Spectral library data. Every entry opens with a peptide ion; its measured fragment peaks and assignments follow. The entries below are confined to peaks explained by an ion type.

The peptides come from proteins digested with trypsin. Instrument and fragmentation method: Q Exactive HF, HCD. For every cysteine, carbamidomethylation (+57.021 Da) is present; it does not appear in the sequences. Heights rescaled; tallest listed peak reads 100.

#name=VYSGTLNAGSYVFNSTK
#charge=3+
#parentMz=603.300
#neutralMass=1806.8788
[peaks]
120.081; 32.3 imm F | 129.066; 3.3 int. AG | 129.102; 21.8 y1-H2O
130.086; 7.6 y1-NH3 | 136.076; 100.0 imm Y | 147.113; 15.3 y1
158.092; 5.1 int. NA-CO | 186.088; 3.7 int. NA | 187.144; 8.6 int. TL-CO
197.129; 5.8 int. TL-H2O | 215.139; 10.7 int. TL | 216.098; 3.9 int. AGS
223.108; 7.5 int. YS-CO | 228.097; 4.1 int. SGT-H2O | 228.134; 4.3 int. LN
235.144; 29.9 a2 | 246.111; 4.4 int. SGT | 248.161; 4.2 y2
251.103; 4.8 int. YS | 263.140; 8.7 b2 | 335.193; 6.9 y3
449.237; 8.2 y4 | 490.227; 3.5 b5-H2O | 596.305; 22.9 y5
695.373; 14.5 y6 | 858.434; 6.6 y7 | 984.481; 3.5 y9-H2O
1002.490; 7.6 y9 | 1073.528; 3.1 y10
Est. probability: 0.99